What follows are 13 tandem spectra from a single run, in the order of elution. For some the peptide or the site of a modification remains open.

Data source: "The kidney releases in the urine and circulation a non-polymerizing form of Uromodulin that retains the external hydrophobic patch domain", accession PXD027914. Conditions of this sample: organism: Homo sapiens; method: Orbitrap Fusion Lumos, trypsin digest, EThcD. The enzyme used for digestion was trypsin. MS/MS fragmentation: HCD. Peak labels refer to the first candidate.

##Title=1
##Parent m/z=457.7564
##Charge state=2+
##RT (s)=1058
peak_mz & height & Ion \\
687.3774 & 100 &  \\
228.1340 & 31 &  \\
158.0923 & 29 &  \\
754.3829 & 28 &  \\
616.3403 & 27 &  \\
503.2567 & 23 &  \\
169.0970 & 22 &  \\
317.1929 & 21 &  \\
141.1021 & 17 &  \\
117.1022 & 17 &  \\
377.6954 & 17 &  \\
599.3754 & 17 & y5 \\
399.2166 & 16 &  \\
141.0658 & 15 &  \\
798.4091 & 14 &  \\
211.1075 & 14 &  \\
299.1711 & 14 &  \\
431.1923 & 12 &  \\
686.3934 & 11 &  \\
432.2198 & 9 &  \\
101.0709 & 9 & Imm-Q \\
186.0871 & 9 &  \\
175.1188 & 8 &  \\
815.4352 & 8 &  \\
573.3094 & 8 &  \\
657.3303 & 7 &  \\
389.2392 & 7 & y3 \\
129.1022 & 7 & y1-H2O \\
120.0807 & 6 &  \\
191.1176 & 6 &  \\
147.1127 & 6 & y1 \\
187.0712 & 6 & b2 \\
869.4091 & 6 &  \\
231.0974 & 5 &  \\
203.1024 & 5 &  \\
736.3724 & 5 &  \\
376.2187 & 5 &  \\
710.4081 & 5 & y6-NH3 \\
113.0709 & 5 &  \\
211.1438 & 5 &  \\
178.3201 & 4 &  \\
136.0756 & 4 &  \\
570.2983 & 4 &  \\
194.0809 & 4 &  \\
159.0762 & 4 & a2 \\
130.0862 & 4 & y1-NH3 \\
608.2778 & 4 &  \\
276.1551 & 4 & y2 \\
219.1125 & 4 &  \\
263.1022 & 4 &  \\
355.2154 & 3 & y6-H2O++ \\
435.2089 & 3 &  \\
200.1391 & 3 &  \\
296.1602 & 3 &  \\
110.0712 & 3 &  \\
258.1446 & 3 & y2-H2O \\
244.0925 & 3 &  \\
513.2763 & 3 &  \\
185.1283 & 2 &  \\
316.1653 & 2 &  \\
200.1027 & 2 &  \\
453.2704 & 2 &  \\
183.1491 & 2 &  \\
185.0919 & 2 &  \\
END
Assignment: ADQPIIEK as its M+1 isotope [0.90]
Elemental formula: C40H68N10O14
Explained intensity: 11%
Cleavages seen: 5 of 7
Order not shown by the fragments: A1-D2, P4-I5

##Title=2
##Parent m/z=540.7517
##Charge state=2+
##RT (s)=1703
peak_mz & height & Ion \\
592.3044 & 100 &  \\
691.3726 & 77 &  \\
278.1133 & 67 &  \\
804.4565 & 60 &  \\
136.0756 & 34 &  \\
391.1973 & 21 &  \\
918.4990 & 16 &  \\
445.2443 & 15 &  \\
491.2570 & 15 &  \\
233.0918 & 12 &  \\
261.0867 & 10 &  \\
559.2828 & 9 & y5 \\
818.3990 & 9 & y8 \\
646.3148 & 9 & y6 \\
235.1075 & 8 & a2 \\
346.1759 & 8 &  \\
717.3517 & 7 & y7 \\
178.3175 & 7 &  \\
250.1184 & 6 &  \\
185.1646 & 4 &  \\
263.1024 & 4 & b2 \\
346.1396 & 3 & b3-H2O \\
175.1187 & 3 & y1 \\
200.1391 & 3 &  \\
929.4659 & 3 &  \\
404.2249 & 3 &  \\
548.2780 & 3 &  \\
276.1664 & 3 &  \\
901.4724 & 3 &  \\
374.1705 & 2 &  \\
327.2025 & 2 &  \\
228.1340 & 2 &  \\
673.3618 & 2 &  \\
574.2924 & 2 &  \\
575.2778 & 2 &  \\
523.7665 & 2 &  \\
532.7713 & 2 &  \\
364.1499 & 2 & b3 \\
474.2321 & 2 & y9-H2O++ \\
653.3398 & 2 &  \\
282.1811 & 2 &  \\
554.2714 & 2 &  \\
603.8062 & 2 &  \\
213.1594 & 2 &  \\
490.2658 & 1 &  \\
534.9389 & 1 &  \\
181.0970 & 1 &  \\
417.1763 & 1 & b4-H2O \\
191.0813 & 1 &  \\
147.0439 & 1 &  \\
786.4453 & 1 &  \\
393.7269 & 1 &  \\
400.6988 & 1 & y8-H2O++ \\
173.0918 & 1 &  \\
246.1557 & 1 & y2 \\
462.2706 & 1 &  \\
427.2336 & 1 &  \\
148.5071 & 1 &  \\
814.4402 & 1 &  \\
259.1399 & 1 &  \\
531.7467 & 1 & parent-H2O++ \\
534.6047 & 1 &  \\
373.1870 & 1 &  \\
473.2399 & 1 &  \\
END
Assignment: DFTASPSEAR [0.50]; else DFTALDADGR [0.35]; else other [0.15]

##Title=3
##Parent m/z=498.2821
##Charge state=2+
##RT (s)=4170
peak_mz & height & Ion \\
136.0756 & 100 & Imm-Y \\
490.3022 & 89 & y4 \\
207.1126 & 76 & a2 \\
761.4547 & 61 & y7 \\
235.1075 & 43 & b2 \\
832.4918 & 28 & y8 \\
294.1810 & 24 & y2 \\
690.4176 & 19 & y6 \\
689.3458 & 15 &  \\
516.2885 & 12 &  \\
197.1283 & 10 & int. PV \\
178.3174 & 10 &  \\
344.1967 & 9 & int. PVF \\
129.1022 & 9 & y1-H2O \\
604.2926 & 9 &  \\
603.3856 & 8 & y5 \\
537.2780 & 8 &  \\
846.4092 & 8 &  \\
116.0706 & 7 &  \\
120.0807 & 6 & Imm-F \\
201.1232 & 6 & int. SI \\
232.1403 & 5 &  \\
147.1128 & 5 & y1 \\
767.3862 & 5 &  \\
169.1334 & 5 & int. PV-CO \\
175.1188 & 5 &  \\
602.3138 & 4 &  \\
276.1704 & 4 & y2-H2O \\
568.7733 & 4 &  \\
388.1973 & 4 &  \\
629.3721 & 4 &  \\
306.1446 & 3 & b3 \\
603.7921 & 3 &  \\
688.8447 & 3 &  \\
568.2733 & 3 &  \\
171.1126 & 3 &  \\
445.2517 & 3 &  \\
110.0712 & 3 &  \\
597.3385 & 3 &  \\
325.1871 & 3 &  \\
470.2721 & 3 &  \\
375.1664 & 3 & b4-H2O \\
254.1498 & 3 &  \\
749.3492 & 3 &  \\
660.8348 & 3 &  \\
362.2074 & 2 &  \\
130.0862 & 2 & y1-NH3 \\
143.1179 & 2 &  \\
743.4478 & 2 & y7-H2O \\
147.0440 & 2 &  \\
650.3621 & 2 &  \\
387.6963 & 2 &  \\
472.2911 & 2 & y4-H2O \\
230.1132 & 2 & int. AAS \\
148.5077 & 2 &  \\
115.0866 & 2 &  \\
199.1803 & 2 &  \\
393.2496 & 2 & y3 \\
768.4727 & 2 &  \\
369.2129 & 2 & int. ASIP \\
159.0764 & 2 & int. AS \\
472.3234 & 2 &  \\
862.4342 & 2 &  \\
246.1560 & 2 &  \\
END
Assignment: YAASIPVFK [0.99]
Elemental formula: C49H74N10O12
Explained intensity: 77%
Cleavages seen: 8 of 8
Order not shown by the fragments: none

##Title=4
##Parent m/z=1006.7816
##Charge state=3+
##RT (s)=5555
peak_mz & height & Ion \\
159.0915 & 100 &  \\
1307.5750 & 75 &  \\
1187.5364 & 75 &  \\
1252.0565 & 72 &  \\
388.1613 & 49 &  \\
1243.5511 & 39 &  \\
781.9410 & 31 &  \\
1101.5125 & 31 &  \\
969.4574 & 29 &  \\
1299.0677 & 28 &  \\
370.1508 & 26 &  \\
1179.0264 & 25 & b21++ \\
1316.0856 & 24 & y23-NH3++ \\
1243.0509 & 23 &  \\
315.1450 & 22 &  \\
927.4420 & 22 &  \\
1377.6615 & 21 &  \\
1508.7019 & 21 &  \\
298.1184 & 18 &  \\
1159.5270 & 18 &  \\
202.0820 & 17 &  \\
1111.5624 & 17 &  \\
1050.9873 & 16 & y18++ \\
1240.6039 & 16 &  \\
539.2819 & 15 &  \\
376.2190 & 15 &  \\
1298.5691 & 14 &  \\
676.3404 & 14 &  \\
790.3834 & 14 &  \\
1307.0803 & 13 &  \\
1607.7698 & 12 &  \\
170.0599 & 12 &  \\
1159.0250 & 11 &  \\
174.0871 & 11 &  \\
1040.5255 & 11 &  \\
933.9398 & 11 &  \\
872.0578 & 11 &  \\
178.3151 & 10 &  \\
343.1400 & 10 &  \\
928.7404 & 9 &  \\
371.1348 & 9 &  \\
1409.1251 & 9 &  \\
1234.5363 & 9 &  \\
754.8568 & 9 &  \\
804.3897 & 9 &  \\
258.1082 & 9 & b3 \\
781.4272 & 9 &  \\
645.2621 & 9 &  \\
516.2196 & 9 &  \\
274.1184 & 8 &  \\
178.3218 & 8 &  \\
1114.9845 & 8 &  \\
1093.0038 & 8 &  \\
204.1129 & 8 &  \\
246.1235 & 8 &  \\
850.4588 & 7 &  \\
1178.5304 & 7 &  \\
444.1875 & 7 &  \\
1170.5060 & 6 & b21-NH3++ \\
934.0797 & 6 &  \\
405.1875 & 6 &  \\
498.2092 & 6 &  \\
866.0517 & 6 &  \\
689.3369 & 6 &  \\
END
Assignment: GAELGLDM[Oxidation]DDYDVHC[Carbamidomethyl]SHIGVRDLN[Deamidated]SGR [0.40]; else GAELGLDM[Oxidation]DDYDVHC[Carbamidomethyl]SHIGVRDLNSGR as its M+1 isotope [0.10]; else other [0.50]

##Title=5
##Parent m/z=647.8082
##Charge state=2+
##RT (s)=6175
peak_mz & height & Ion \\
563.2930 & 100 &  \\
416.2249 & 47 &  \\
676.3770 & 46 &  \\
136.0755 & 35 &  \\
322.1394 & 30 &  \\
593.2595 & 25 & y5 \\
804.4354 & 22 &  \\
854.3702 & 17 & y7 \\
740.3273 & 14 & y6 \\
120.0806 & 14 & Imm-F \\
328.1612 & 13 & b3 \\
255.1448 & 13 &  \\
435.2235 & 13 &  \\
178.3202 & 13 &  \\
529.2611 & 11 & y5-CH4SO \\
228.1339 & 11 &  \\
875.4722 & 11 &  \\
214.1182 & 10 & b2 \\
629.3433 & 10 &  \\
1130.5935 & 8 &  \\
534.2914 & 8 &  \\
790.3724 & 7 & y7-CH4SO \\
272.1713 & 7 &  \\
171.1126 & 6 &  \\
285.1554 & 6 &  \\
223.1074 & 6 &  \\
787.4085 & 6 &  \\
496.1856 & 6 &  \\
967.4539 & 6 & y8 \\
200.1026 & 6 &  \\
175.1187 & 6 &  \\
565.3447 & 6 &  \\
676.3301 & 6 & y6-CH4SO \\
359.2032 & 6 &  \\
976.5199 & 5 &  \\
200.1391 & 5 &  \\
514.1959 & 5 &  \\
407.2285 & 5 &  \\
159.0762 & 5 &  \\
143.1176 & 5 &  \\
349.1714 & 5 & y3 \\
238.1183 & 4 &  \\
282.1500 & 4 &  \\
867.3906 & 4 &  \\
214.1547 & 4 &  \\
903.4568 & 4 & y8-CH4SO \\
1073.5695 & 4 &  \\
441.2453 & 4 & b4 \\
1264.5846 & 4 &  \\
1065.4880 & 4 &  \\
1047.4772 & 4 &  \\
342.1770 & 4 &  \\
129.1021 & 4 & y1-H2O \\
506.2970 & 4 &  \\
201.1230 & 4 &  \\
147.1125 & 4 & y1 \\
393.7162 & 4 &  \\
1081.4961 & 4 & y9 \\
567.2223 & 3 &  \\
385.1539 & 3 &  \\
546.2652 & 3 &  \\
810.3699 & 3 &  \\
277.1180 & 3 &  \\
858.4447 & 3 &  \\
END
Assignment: [Carbamyl]-GLNLNFPM[Oxidation]SDK [0.85]; else other [0.15]
Elemental formula: C55H87N15O19S
Explained intensity: 22%
Cleavages seen: 7 of 10
Order not shown by the fragments: G1-L2, P7-M8, S9-D10

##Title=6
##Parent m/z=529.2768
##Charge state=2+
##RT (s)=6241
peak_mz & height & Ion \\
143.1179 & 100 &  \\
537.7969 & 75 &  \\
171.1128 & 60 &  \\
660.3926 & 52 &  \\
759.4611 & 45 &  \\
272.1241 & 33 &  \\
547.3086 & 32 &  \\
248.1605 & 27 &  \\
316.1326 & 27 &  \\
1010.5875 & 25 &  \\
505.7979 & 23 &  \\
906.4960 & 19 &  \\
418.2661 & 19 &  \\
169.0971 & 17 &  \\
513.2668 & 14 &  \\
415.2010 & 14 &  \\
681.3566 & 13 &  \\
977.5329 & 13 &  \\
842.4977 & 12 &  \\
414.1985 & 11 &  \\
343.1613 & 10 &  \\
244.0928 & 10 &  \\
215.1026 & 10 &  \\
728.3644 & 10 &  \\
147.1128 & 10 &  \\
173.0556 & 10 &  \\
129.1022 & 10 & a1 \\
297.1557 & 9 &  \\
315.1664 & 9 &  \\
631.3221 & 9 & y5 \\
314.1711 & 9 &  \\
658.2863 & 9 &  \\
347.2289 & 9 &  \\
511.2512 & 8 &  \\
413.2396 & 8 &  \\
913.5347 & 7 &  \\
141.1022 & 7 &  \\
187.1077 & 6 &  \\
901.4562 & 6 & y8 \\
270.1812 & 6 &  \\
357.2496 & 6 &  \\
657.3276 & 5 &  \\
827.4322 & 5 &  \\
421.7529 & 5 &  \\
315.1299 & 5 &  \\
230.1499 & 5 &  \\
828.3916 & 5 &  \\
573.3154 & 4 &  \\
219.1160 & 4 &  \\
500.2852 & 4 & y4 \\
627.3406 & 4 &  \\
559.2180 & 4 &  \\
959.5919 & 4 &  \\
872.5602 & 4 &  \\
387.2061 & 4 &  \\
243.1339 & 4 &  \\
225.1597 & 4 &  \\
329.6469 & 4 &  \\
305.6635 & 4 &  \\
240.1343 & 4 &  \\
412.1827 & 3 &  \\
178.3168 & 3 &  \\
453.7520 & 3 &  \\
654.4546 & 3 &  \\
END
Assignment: [Carbamyl]-LGNVMEVPR [0.35]; else other [0.65]

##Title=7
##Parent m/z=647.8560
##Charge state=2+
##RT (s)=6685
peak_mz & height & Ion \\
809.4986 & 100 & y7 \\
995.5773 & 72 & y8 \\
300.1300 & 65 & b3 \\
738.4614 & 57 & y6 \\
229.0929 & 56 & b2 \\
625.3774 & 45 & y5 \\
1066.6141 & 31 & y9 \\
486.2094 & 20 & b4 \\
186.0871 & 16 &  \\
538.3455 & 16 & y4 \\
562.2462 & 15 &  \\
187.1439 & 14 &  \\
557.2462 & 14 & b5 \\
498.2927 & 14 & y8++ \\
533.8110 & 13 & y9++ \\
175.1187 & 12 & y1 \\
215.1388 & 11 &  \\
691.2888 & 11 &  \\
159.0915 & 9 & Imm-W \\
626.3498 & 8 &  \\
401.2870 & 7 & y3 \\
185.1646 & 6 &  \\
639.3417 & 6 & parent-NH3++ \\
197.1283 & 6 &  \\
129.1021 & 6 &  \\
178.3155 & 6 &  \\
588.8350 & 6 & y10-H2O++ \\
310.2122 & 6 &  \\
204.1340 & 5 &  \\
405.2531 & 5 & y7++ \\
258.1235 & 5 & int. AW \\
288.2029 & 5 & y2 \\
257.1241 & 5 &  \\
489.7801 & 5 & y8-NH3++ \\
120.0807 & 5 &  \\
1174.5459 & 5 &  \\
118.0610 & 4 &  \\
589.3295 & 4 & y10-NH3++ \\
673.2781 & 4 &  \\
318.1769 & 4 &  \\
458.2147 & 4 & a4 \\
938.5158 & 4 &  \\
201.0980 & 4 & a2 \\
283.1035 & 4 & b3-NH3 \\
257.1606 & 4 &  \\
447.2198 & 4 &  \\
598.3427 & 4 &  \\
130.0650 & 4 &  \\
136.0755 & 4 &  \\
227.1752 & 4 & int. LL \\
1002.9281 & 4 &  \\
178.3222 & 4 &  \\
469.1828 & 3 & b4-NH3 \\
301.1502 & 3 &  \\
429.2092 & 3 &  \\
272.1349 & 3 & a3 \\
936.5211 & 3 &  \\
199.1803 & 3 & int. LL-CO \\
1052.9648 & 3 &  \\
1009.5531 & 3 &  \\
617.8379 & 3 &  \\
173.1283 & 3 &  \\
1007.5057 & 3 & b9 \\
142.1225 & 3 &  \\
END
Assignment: [Carbamyl]-GQAWALSHLLR [0.85]; else other [0.15]
Elemental formula: C58H91N19O15
Explained intensity: 76%
Cleavages seen: 9 of 10
Order not shown by the fragments: G1-Q2

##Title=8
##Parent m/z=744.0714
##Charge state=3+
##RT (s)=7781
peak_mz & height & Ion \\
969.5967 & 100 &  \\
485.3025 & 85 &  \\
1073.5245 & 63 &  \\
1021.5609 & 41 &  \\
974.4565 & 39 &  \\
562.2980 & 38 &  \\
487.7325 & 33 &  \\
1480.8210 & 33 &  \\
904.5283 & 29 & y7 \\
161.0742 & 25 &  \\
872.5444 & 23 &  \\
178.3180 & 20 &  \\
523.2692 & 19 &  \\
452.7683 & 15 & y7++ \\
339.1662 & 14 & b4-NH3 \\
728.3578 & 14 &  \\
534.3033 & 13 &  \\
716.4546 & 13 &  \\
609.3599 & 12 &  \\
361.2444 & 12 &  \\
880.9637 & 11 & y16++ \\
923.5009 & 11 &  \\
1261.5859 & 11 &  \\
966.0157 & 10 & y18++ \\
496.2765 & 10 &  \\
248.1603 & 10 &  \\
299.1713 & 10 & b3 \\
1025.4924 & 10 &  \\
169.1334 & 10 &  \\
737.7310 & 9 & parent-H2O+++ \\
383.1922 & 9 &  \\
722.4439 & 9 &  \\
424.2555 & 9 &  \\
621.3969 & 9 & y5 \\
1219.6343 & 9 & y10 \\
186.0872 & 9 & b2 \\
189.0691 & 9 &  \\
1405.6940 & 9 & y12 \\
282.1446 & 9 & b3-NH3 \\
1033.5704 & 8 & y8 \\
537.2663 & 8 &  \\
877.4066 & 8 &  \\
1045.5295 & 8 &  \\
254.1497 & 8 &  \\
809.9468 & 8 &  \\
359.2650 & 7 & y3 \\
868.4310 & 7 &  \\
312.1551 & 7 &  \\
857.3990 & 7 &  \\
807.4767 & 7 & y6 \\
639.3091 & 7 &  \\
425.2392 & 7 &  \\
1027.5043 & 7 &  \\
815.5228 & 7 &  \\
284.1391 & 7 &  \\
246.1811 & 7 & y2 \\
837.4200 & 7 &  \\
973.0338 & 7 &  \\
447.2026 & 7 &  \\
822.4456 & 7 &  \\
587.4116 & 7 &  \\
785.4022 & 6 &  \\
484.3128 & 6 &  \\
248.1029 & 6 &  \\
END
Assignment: QGLGIGGLKDAGEEPWYVLVK as its M+1 isotope [0.99]
Elemental formula: C103H161N25O30
Explained intensity: 17%
Cleavages seen: 11 of 20
Order not shown by the fragments: Q1-G2, G4-I5, G6-K9, D10-A11, G12-E13, Y17-V18, V20-K21

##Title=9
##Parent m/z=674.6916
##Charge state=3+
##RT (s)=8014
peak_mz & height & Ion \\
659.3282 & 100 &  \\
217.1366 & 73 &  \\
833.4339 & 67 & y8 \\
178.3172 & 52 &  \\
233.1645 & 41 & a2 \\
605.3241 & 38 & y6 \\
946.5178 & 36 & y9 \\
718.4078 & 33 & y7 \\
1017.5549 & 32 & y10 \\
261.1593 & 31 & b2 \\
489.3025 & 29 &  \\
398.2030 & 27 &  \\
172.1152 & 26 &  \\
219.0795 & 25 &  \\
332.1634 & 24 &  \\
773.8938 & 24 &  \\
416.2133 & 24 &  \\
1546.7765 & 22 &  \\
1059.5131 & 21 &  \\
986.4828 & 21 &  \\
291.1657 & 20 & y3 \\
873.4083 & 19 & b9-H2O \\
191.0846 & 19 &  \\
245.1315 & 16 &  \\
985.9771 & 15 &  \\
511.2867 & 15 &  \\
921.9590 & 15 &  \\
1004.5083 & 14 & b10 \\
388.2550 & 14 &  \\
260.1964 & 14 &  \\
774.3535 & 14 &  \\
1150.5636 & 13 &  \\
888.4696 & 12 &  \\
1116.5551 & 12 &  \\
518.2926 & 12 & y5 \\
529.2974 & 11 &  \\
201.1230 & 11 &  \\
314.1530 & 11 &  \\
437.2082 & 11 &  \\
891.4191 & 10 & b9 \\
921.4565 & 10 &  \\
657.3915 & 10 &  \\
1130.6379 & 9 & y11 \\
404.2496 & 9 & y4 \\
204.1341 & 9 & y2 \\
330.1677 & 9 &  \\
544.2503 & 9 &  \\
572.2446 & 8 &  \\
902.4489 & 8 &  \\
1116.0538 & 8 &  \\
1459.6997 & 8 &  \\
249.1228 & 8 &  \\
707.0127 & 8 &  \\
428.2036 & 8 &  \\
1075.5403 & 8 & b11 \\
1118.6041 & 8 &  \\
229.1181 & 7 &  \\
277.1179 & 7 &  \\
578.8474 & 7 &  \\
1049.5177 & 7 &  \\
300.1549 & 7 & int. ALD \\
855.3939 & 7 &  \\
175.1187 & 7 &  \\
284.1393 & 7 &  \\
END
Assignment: FLAGGDQTTLALDLSNLSGK as its M+1 isotope [0.99]
Elemental formula: C88H145N23O31
Explained intensity: 32%
Cleavages seen: 11 of 19
Order not shown by the fragments: F1-L2, A3-T9, G19-K20

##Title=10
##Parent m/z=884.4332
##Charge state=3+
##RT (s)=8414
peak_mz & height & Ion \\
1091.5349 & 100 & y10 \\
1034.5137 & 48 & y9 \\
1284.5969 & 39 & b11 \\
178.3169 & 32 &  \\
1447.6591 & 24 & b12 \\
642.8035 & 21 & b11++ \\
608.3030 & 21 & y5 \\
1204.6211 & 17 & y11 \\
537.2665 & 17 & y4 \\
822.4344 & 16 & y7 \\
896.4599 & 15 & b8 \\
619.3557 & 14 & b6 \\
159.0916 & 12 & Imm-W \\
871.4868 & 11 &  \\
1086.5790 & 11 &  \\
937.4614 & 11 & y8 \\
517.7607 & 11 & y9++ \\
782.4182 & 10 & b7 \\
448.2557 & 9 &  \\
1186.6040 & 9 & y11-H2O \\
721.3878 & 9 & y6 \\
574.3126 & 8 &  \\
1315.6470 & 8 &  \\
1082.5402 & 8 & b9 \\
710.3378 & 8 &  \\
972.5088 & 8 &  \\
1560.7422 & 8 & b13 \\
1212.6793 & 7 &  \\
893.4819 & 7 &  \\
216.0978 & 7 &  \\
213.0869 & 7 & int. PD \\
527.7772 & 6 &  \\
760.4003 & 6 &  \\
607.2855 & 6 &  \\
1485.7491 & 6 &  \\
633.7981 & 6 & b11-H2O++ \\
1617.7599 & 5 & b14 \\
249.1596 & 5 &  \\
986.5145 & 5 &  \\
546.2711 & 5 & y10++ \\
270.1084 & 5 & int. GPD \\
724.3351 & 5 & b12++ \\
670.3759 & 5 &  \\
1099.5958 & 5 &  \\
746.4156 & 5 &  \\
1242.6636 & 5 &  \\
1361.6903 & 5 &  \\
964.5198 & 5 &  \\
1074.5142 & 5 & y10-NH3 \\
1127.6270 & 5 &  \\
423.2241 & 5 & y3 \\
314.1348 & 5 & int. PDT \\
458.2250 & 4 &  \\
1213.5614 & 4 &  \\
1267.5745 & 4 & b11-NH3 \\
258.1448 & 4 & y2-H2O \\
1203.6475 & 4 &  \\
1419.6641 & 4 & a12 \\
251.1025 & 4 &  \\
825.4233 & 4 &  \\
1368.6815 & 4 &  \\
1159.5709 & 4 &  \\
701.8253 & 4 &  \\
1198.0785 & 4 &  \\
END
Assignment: APTVHIYNWSDYIGPDTLANFEK [0.99]
Elemental formula: C123H175N29O37
Explained intensity: 68%
Cleavages seen: 14 of 22
Order not shown by the fragments: A1-I6, S10-D11, F21-K23

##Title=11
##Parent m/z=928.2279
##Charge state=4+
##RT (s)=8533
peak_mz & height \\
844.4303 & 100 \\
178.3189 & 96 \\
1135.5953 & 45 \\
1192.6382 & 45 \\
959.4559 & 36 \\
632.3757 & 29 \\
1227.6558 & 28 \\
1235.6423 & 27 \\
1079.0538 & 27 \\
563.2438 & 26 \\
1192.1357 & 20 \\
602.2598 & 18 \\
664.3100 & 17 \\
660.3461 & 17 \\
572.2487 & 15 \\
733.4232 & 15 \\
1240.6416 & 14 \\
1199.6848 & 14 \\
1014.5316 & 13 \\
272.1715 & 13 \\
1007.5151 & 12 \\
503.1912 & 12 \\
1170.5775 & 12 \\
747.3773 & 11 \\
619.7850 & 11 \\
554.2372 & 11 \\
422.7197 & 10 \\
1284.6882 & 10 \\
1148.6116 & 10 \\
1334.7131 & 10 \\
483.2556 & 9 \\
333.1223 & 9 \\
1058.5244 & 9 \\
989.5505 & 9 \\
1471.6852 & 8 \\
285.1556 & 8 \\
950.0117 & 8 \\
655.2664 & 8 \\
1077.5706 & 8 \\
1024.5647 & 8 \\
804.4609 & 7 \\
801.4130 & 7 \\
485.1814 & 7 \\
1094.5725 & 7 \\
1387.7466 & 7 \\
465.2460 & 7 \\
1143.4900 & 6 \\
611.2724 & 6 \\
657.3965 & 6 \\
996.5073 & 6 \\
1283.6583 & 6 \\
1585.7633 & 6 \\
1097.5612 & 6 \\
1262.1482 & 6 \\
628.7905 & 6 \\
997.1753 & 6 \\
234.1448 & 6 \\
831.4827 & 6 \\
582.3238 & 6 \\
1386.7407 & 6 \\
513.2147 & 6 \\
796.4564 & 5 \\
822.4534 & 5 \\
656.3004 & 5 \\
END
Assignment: no confident match

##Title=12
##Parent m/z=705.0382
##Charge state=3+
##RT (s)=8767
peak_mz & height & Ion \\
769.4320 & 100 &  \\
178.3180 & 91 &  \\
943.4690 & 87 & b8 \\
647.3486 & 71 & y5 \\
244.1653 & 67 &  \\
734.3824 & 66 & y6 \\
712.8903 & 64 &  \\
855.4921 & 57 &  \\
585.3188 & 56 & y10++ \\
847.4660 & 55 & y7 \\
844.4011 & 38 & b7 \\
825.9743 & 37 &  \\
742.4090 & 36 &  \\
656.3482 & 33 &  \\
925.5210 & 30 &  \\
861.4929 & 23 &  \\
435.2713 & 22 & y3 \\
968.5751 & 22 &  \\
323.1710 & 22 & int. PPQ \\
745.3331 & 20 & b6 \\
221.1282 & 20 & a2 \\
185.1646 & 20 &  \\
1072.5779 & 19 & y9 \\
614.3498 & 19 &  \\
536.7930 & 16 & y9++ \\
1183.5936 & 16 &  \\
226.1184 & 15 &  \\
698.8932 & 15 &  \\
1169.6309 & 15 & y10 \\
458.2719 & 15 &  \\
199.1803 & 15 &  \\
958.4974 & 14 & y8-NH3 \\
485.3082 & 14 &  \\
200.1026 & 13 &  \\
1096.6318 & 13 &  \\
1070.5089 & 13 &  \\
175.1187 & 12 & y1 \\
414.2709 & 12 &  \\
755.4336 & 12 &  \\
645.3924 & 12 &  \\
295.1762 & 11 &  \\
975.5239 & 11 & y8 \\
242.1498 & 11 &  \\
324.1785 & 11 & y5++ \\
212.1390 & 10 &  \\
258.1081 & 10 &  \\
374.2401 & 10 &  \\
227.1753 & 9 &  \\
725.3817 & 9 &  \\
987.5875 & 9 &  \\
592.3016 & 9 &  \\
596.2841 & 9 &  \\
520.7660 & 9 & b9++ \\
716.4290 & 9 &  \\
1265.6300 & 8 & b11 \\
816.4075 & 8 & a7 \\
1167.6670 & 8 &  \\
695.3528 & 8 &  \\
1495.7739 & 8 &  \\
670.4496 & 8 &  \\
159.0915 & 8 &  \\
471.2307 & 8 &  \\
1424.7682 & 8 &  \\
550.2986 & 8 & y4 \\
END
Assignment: TFDMLHVVPPQLSPDFIR as its M+1 isotope [0.99]
Elemental formula: C98H150N24O26S
Explained intensity: 39%
Cleavages seen: 11 of 17
Order not shown by the fragments: T1-H6, F16-I17

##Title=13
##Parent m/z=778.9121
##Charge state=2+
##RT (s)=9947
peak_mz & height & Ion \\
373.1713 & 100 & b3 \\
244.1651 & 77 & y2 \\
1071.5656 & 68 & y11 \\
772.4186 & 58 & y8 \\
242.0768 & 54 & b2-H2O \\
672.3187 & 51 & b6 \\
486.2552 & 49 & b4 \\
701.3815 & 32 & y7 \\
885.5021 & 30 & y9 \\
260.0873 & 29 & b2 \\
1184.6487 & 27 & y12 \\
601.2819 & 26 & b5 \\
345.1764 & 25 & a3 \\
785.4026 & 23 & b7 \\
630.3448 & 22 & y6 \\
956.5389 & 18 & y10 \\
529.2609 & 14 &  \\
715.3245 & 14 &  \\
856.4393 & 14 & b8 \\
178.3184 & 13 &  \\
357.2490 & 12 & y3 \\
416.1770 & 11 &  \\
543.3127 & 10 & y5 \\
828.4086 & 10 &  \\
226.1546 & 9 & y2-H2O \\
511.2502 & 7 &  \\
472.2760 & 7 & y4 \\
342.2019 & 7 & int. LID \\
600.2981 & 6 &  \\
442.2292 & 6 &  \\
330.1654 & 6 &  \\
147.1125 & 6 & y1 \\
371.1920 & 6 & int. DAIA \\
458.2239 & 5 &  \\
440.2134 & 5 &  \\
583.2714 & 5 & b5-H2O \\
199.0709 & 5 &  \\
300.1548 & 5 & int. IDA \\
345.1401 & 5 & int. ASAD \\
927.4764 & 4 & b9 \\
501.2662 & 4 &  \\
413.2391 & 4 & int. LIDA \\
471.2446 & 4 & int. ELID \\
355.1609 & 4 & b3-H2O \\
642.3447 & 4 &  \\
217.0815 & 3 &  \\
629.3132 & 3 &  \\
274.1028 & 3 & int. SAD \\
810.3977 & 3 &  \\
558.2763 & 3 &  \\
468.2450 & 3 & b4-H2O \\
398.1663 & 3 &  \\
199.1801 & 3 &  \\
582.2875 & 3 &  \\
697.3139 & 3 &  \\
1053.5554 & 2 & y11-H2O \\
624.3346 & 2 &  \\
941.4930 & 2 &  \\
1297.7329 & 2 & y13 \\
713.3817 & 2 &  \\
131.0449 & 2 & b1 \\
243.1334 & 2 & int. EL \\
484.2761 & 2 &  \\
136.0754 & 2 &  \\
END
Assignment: [Carbamyl]-SELIDAIAASADIPK [0.90]
Elemental formula: C67H113N17O25
Explained intensity: 85%
Cleavages seen: 14 of 14
Order not shown by the fragments: none